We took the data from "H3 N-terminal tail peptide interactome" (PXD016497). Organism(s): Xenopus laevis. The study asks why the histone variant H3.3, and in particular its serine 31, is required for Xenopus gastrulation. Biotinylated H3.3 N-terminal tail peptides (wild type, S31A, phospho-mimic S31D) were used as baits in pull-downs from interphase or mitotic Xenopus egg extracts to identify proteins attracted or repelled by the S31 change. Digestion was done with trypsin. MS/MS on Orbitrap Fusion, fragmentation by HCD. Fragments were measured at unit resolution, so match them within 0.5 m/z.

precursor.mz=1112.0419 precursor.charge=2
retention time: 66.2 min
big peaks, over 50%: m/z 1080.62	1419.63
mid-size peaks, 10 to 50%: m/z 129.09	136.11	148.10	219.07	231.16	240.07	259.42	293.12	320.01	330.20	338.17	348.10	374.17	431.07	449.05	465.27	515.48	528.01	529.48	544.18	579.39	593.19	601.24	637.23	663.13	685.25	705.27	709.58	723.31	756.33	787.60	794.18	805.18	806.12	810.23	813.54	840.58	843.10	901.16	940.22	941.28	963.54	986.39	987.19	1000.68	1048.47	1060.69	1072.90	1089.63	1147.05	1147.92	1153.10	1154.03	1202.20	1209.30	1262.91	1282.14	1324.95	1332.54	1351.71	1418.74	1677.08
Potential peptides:
1. M(+15.99)ATEVAADPLGDEWKGYVVR, probability 90%
Formula: C98H151N25O32S; Calculated monoisotopic mass: 2222.0678 Da; Mass error: +0.7 ppm; Backbone bonds with an ion: 5 of 19; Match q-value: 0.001; Neutral mass: 2222.069 Da; Stretches of unproven order: M1-A2, V5-D8, P9-K15, G16-R20
Interpreted peaks:
| m/z | ion |
|---|---|
| 136.11 | imm. Y |
| 219.07 | b2 |
| 320.01 | b3 |
| 431.07 | b4-H2O |
| 449.05 | b4 |
| 593.19 | y5 |
| 601.24 | b6-H2O |
| 805.18 | b8 |
| 1418.74 | y12 |